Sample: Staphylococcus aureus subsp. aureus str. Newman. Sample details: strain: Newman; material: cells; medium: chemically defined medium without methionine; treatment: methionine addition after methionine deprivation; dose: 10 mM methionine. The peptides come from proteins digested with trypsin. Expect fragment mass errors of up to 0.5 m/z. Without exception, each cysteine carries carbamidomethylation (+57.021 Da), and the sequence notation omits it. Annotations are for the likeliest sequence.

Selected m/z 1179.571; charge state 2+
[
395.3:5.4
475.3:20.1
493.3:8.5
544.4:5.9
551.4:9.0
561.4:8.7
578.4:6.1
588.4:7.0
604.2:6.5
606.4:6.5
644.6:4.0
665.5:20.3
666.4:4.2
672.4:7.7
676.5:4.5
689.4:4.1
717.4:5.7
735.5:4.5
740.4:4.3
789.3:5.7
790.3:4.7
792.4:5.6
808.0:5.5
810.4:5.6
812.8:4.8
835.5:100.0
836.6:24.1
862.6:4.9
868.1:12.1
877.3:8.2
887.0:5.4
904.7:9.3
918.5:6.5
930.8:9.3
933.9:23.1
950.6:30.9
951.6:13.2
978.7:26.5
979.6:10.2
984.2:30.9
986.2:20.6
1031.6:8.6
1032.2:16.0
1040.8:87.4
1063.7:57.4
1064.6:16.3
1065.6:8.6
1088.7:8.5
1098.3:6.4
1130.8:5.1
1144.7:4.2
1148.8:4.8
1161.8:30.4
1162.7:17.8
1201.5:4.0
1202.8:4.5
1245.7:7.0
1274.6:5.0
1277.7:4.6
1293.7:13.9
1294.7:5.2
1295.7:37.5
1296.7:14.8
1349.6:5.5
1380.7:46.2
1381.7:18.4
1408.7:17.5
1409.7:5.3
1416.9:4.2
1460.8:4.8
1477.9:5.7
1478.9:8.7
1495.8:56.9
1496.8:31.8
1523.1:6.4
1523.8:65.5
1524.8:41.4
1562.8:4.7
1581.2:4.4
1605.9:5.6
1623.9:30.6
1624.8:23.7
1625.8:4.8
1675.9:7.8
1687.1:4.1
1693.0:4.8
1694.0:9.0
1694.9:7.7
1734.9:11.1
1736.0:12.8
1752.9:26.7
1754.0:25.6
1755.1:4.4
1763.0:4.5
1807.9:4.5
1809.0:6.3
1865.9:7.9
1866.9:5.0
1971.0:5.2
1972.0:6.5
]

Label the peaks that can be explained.
y5	551.4
y6	665.5
y8	835.5
y9	950.6
y10	1063.7
y12	1293.7
y13	1380.7
y14	1495.8
y15	1623.9
y16	1752.9
y16²⁺	877.3
y17	1865.9
y17²⁺	933.9
y18²⁺	984.2
y19²⁺	1040.8
b4	493.3
b5	606.4
b6	735.5
b8	978.7
b9	1065.6
b11	1295.7
b12	1408.7
b13	1523.8
b15	1694.0
b16	1807.9
b16²⁺	904.7
b17	1971.0
b17²⁺	986.2
y14-H2O	1477.9
y14-NH3	1478.9
y15-H2O	1605.9
y16-H2O	1734.9
y16-H2O²⁺	868.1
b4-H2O	475.3
b5-H2O	588.4
b6-H2O	717.4
b11-H2O	1277.7
b14-H2O	1562.8
b15-H2O	1675.9
a5	578.4
y6 13C	666.4
y8 13C	836.6
y9 13C	951.6
b8 13C	979.6
y10 13C	1064.6
y12 13C	1294.7
b11 13C	1296.7
y13 13C	1381.7
b12 13C	1409.7
y14 13C	1496.8
b13 13C	1524.8
y15 13C	1624.8
b15 13C	1694.9
y16-H2O 13C	1736.0
y16 13C	1754.0
y17 13C	1866.9
b17 13C	1972.0

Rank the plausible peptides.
{"YDITIEKDSDDLDGLNYLAGK": 0.99}

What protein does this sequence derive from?
Glucose-6-phosphate isomerase (pgi, A6QFH3), residues 331 to 351.